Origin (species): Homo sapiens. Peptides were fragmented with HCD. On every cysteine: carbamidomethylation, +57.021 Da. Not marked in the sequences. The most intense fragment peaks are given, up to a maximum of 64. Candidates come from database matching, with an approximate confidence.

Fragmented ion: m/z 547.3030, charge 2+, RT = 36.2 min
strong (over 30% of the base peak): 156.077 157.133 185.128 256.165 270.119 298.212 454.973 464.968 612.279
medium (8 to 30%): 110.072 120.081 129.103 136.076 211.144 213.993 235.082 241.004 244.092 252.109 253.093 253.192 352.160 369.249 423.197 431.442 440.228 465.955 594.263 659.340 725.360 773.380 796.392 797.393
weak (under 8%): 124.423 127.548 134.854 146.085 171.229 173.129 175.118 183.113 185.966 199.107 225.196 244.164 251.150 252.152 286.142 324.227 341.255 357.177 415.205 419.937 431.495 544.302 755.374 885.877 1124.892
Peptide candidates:
#1 LAIALGDAVNH - 0.99
PTMs: none; Calculated mass: 1092.5928 Da; Precursor mass error: -1.2 ppm; Matched intensity: 60%; Backbone bonds with an ion: 7 of 10; Taxon: Homo sapiens; Measured neutral mass: 1092.591 Da; Residues the ladder does not order: L1-A2, G6-D7, A8-V9
Assigned peaks:
156.077	y1
270.119	y2
440.228	y4
612.279	y6
725.360	y7
796.392	y8
185.128	b2
298.212	b3
369.249	b4
252.109	y2-H2O
253.093	y2-NH3
352.160	y3-NH3
423.197	y4-NH3
594.263	y6-H2O
157.133	a2
341.255	a4
244.092	internal GDA
256.165	internal AIA
286.142	internal LGD
357.177	internal ALGD
110.072	Imm-H
797.393	y8 isotope